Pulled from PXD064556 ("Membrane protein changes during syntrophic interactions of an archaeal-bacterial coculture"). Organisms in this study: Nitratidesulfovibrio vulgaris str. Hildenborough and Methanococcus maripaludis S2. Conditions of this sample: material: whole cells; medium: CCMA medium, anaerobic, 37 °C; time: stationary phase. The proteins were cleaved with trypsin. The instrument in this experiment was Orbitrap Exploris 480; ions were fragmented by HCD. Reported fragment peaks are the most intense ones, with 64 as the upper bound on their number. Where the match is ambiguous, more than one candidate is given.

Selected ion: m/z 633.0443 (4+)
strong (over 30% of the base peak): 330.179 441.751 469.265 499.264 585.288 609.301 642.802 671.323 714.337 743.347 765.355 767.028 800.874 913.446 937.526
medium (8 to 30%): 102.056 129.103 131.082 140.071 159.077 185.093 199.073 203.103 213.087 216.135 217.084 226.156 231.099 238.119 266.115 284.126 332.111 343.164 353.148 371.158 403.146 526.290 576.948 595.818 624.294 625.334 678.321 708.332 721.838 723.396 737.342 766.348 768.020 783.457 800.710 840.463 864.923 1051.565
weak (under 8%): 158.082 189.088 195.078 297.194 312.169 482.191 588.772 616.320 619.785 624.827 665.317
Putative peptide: ETASEDAPKASSADGDDAAPSRQPR
Reliability: secure, 99%
Theoretical neutral mass: 2528.1375 Da
Precursor mass error: +4.2 ppm
Explained intensity: 67%
Bond coverage: 15 of 24
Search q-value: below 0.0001
From protein: RNA-binding protein KhpB (khpB, Q72D52)
Stretches of unproven order: D6-A7, G15-D16, A18-R25
Explained peaks: [(743.347, "y22 3+"), (767.028, "y23 3+"), (609.301, "y18 3+"), (671.323, "y20 3+"), (800.874, "y16 2+"), (441.751, "y8 2+"), (585.288, "y11 2+"), (714.337, "y21 3+"), (765.355, "y15 2+"), (642.802, "y12 2+"), (913.446, "y18 2+"), (499.264, "y9 2+"), (678.321, "y13 2+"), (721.838, "y14 2+"), (226.156, "PK internal"), (213.087, "b2-H2O"), (185.093, "PS internal"), (371.158, "b4-H2O"), (199.073, "SE-H2O internal"), (203.103, "a2"), (864.923, "y17 2+"), (131.082, "AS-CO internal"), (332.111, "SED internal"), (159.077, "AS internal"), (576.948, "y17 3+"), (723.396, "y6-NH3"), (231.099, "b2"), (102.056, "a1"), (284.126, "b3-H2O"), (800.710, "y24 3+"), (217.084, "SE internal"), (403.146, "ASED internal"), (297.194, "APK internal"), (189.088, "SE-CO internal")]
Likely co-fragmented peptide: SKNPGPGAQAAIR, 2+, precursor 633.85. Ions: b2 216.135, b3 330.179, y8 783.457, y10 937.526, y11 1051.565